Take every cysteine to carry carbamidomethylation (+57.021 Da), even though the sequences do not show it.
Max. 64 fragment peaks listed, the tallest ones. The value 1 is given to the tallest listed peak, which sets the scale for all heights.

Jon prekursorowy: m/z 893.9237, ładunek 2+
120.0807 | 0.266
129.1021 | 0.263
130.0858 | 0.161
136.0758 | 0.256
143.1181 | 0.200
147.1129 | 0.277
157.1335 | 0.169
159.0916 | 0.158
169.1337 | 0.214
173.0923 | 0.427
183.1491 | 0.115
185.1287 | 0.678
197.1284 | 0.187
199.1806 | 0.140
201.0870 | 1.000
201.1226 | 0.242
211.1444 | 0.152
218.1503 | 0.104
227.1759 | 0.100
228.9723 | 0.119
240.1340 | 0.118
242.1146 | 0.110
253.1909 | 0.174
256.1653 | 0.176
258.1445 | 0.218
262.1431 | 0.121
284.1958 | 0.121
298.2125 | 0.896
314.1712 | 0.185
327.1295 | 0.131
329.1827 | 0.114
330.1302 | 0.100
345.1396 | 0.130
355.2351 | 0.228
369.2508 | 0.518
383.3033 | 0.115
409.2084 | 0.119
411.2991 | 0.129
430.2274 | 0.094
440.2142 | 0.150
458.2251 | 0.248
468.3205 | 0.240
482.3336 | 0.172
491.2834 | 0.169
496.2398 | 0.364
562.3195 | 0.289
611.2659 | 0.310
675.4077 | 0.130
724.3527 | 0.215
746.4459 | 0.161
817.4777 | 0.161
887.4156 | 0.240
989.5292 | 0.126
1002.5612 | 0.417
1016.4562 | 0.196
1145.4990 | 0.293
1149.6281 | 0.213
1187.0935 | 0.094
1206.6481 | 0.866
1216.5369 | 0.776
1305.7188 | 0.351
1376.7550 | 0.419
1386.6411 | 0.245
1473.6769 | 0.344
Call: AEISGIAEEYLDSFDK [99%]
Molecular formula: C79H119N17O30; Monoisotopic mass: 1785.8309 Da; Intensity explained: 44%; Cleavages seen: 14 of 15; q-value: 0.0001; Observed mass: 1785.833 Da
Ion assignments: 201.0870 b2, 1216.5369 y10, 173.0923 a2, 496.2398 y4, 1473.6769 y13, 611.2659 y5, 1145.4990 y9, 147.1129 y1, 120.0807 imm. F, 129.1021 y1-H2O, 136.0758 imm. Y, 458.2251 b5, 1386.6411 y12, 887.4156 y7, 258.1445 internal ISG, 724.3527 y6, 1016.4562 y8, 314.1712 b3, 130.0858 y1-NH3, 440.2142 b5-H2O, 262.1431 y2, 409.2084 y3, 240.1340 internal ISG-H2O, 329.1827 internal SGIA, 330.1302 internal AEE, 430.2274 a5
Likely co-fragmented peptide: LALIAVGFGQAAIASSVAK/2 at m/z 894.03, with 185.1287 b2, 218.1503 y2, 298.2125 b3, 411.2991 b4, 482.3336 b5, 491.2834 y5, 562.3195 y6, 675.4077 y7, 746.4459 y8, 817.4777 y9, 1002.5612 y11, 1149.6281 y12, 1206.6481 y13, 1305.7188 y14, 1376.7550 y15

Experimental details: Sample details: organism: Metallosphaera javensis; material: whole cells; treatment: none (host monoculture). Digest: trypsin. MS/MS on Orbitrap Exploris 480, fragmentation by HCD.